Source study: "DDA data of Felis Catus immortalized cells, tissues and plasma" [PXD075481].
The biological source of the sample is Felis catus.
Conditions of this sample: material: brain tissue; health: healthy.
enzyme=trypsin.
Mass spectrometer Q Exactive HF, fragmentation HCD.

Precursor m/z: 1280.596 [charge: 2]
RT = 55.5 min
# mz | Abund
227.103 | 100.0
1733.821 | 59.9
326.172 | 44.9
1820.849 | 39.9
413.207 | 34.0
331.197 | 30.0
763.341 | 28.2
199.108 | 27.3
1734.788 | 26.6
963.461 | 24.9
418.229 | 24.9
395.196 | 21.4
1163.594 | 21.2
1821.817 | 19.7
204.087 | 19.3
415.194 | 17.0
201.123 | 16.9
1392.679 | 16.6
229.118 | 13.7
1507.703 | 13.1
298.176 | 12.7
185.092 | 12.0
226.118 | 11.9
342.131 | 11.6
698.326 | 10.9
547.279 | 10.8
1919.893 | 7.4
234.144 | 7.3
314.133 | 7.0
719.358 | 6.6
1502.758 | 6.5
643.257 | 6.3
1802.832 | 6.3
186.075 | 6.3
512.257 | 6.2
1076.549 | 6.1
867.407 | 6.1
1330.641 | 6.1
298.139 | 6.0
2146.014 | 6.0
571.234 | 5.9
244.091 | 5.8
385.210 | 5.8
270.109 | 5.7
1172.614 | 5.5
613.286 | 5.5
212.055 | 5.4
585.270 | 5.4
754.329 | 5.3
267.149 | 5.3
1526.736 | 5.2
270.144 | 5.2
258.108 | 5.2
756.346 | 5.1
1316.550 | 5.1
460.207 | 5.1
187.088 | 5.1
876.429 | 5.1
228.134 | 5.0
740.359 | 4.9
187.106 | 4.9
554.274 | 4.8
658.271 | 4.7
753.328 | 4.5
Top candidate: DLWPEVSPEDTQSLSLSEESPSK
How sure: 99%
Also possible: none found
Elemental formula: C110H170N26O44 | Monoisotopic mass: 2559.1864 Da | Share of listed intensity explained: 67% | Bond coverage: 17 of 22 | From protein: Microtubule associated protein 1A (MAP1A, A0ABI7Z5R3) | Taxon: Felis catus | Order not fixed by the main ion series: D1-L2, P8-E9, T11-Q12, S17-E18, S22-K23
Peak assignments: 185.092 internal SP | 187.106 internal VS | 199.108 internal PE-CO | 201.123 a2 | 227.103 internal PE | 229.118 b2 | 234.144 y2 | 314.133 internal SPE | 326.172 internal PEV | 331.197 y3 | 342.131 internal PED | 415.194 b3 | 418.229 y4 | 512.257 b4 | 547.279 y5 | 571.234 internal PEDTQ | 658.271 internal PEDTQS | 740.359 b6 | 763.341 y7 | 867.407 y16++ | 876.429 y8 | 963.461 y9 | 1076.549 y10 | 1163.594 y11 | 1392.679 y13 | 1507.703 y14 | 1733.821 y16 | 1802.832 y17-H2O | 1820.849 y17 | 1919.893 y18 | 2146.014 y20